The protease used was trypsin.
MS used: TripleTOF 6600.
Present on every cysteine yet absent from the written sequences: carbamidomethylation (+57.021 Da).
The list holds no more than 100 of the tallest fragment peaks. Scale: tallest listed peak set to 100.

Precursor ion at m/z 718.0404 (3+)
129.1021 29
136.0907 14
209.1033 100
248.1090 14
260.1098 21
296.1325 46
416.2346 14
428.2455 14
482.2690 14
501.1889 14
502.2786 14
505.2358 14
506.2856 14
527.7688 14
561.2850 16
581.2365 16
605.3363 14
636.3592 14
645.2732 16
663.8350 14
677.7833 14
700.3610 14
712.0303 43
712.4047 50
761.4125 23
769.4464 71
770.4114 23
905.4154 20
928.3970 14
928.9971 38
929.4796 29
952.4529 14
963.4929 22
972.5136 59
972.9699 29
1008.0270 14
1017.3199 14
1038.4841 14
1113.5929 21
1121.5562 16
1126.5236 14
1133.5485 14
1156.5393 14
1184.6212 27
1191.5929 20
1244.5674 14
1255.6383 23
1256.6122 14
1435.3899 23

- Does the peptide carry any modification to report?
  Modifications to report: none.

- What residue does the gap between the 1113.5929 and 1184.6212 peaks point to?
  They sit 71.0283 apart, and that matches alanine (A) (residue mass 71.0371).

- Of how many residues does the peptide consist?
  Peptide length = 19 residues.

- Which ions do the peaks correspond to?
  - 209.10: b2
- 296.13: b3
- 482.27: int. KPQQ
- 506.29: b5
- 605.34: b6
- 712.03: precursor-H2O+++
- 769.45: y6
- 929.00: y16++
- 963.49: y17-H2O++
- 972.51: y17++
- 1008.03: y18++
- 1113.59: y9
- 1126.52: b11
- 1184.62: y10
- 1255.64: b12

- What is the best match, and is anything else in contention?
  HASPLVDFTASEKPQQLQR 99%